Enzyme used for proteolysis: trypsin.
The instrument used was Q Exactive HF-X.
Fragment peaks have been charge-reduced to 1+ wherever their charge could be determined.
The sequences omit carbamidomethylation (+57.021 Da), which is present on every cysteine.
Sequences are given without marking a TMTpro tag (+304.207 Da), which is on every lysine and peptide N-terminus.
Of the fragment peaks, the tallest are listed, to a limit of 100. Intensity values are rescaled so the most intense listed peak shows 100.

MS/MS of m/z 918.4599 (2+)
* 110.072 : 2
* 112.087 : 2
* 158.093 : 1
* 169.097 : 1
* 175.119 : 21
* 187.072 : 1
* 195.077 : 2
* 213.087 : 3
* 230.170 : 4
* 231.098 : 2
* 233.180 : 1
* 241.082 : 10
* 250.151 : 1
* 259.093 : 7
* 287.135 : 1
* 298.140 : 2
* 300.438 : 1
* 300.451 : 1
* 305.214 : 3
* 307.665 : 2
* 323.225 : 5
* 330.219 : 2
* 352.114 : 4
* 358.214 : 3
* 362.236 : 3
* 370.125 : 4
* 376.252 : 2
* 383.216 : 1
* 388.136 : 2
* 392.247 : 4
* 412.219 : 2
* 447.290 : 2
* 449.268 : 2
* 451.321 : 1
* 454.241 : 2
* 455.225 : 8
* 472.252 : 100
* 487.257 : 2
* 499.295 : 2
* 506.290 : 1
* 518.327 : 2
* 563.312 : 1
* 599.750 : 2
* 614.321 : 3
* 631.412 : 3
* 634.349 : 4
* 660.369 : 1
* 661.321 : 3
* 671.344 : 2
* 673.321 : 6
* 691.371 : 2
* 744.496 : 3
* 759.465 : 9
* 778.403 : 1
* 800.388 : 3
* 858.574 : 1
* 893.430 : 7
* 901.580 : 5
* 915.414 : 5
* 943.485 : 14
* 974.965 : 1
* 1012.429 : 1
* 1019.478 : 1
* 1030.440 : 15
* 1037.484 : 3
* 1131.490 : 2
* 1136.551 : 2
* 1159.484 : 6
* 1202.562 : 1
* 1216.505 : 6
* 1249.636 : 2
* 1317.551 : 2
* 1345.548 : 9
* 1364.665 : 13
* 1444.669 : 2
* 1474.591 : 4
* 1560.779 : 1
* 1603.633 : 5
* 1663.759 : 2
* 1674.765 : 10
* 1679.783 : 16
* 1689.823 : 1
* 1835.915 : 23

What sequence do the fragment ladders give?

A neutral mass of 1834.905 Da follows from the precursor at m/z 918.4599 with charge 2+.

We read the y series from the C-terminus, starting from water plus a proton (19.018):
y1 175.119: +156.101 = R
y 472.252: +297.133 = unidentified residues
y 943.485: +471.233 = unidentified residues
y 1202.562: +259.077 = unidentified residues
y 1444.669: +242.107 = a gap, perhaps E + L/I, or N + Q
Gap from the last y ion to MH+: 391.24 = S with the terminal +304.21

Starting from a proton (1.007), the b series reads from the N-terminus:
b1 392.247: +391.240 = S with the terminal +304.21
b2 449.268: +57.021 = G
b3 506.290: +57.022 = G
b4 563.312: +57.022 = G
b5 634.349: +71.037 = A
b6 691.371: +57.022 = G
b7 778.403: +87.032 = S
b8 893.430: +115.027 = perhaps D
b10 1037.484: +144.054 = a gap, perhaps G + S
b11 1136.551: +99.067 = V
b12 1249.636: +113.085 = L/I
b13 1364.665: +115.029 = D

Combined: SGGGAGS(115.027 Da)(144.054 Da)VLD(297.133 Da)R. These steps give only the mass of each gap. L stands for leucine or isoleucine, which have the same mass.

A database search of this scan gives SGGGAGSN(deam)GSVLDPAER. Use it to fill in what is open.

- N(deam): calculated 115.027, observed 115.027
- GS: calculated 144.053, observed 144.054
- PAE: calculated 297.132, observed 297.133
The peptide's calculated mass is 1834.898 Da.

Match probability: 0.99
Fragment matches: 112.087: Imm-R-NH3 | 158.093: y1-NH3+ | 169.097: int. PA | 175.119: y1+ | 213.087: int. DP | 287.135: y2-NH3+ | 298.140: int. PAE | 305.214: whole tag | 392.247: b1+ | 449.268: b2+ | 454.241: y4-H2O+ | 455.225: y4-NH3+ | 472.252: y4+ | 506.290: b3+ | 563.312: b4+ | 634.349: b5+ | 691.371: b6+ | 778.403: b7+ | 893.430: b8+ | 943.485: y9+ | 1019.478: b10-H2O+ | 1037.484: b10+ | 1136.551: b11+ | 1202.562: y12+ | 1249.636: b12+ | 1364.665: b13+ | 1444.669: y16+ | 1835.915: parent+